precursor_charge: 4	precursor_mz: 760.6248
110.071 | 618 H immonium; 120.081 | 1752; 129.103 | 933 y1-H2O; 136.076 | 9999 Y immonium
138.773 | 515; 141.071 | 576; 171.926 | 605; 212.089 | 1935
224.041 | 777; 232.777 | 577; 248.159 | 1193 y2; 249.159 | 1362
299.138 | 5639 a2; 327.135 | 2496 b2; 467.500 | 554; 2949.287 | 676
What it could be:
1. YYIYPGDEERYLHPENGGTPLVIDTK, probability 0.60

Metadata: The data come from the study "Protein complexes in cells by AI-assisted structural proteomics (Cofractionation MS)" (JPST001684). Taxonomy: Bacillus subtilis subsp. subtilis str. 168. Enzyme used for proteolysis: trypsin. For these measurements the instrument was Q Exactive.